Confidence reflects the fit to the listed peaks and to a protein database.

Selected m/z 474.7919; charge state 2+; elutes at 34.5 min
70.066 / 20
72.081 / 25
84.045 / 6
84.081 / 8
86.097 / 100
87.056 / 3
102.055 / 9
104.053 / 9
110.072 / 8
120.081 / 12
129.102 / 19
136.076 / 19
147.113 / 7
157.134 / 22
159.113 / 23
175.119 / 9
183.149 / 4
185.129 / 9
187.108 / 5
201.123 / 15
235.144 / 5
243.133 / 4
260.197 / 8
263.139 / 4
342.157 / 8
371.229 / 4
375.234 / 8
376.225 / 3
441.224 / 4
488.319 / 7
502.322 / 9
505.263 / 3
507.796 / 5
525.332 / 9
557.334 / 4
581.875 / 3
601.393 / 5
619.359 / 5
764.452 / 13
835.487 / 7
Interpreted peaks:
imm(V) 72.081
imm(E-H2O) 84.045
imm(K-NH3) 84.081
imm(L/I) 86.097
imm(E) 102.055
y1-H2O 129.102
imm(Y) 136.076
y1 147.113
a2 157.134
b2 185.129
int(YV-CO) 235.144
int(LE) 243.133
y2 260.197
int(YV) 263.139
y3-H2O 371.229
int(YVL) 376.225
y4 502.322
int(YVLE) 505.263
y5 601.393
y6 764.452
y7 835.487
ID: LAYVLELK 99%
Molecular formula: C46H77N9O12; Precursor mass error: +0.1 ppm; Explained intensity: 64%; Bond coverage: 6 of 7; Precursor neutral mass: 947.569 Da

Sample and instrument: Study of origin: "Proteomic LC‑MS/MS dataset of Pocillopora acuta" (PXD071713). The sample originates from Pocillopora acuta. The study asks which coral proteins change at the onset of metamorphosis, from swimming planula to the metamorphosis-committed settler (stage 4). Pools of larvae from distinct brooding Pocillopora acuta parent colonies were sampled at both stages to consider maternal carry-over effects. The digestion used trypsin. Instrument: Q Exactive HF, HCD.